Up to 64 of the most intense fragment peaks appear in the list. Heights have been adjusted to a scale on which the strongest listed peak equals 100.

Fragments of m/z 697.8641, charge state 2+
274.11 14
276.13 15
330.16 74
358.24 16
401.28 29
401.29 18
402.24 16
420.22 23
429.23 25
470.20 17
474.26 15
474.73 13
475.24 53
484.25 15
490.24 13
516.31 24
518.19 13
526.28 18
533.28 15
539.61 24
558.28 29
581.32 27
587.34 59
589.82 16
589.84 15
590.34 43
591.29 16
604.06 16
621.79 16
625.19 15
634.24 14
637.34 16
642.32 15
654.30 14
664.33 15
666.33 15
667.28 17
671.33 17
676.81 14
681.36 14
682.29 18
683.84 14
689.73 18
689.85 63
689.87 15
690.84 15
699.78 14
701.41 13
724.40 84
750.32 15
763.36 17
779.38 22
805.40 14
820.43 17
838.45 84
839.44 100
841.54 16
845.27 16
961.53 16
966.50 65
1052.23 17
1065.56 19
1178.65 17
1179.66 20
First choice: SELVQNHADLLR [0.99]
Theoretical neutral mass: 1393.7314 Da | Explained intensity: 40% | Bond coverage: 8 of 11 | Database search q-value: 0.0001 | Precursor neutral mass: 1393.714 Da
Fragment annotation:
274.11 14 ?
276.13 15 ?
330.16 74 b3
358.24 16 ?
401.28 29 ?
401.29 18 y3
402.24 16 ?
420.22 23 ?
429.23 25 b4
470.20 17 ?
474.26 15 ?
474.73 13 ?
475.24 53 y8-NH3++
484.25 15 ?
490.24 13 ?
516.31 24 y4
518.19 13 ?
526.28 18 ?
533.28 15 y9++
539.61 24 ?
558.28 29 ?
581.32 27 y10-NH3++
587.34 59 y5
589.82 16 ?
589.84 15 y10++
590.34 43 ?
591.29 16 ?
604.06 16 ?
621.79 16 ?
625.19 15 ?
634.24 14 ?
637.34 16 ?
642.32 15 ?
654.30 14 b6-NH3
664.33 15 ?
666.33 15 ?
667.28 17 ?
671.33 17 b6
676.81 14 ?
681.36 14 ?
682.29 18 ?
683.84 14 ?
689.73 18 ?
689.85 63 ?
689.87 15 ?
690.84 15 ?
699.78 14 ?
701.41 13 ?
724.40 84 y6
750.32 15 ?
763.36 17 ?
779.38 22 ?
805.40 14 ?
820.43 17 y7-H2O
838.45 84 y7
839.44 100 ?
841.54 16 ?
845.27 16 ?
961.53 16 ?
966.50 65 y8
1052.23 17 ?
1065.56 19 y9
1178.65 17 y10
1179.66 20 ?

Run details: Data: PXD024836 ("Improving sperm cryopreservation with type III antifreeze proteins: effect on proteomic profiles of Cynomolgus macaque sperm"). Sample conditions: organism: Macaca fascicularis; material: sperm. For digestion, trypsin was used. Instrument | timsTOF Pro.